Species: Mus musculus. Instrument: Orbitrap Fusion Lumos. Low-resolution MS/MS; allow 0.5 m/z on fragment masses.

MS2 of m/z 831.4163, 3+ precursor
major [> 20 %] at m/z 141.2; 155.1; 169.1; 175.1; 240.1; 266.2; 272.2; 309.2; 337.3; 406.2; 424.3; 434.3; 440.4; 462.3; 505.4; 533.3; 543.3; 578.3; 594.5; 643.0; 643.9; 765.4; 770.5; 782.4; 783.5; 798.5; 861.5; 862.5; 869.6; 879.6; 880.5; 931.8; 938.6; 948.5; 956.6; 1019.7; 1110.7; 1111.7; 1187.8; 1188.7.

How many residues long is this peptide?
A total of 27 residues.

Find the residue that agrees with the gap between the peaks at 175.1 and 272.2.
They sit 97.1 apart, and that matches proline (P) (residue mass 97.1).

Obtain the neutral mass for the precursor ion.
Computed: 2491.227 Da. Method: (m/z − 1.00728) × 3.

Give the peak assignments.
- 175.1: y1 +R
- 272.2: y2 +P
- 543.3: y5 +PSS
- 782.4: y8 +PAA
- 879.6: y9 +P
- 440.4: y9++
- 169.1: b2 +AP
- 266.2: b3 +P
- 533.3: b6 +GPL
- 798.5: b9 +PPA
- 869.6: b10 +A
- 956.6: b11 +S
- 765.4: y8-NH3
- 948.5: y10-H3PO4
- 938.6: b11-H2O
- 141.2: a2
- 770.5: a9
- 643.0: y14-H3PO4++ or y13++
- 931.8: y20++ or y21-H3PO4++
- 1110.7: b13 or b26-H3PO4++
- 783.5: y8 13C

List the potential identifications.
* APPGPLPPAASPGPPAAS(ph)PPAAPSSPR, very strong

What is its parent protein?
Potassium/sodium hyperpolarization-activated cyclic nucleotide-gated channel 2 (Hcn2, O88703), residues 733 to 759.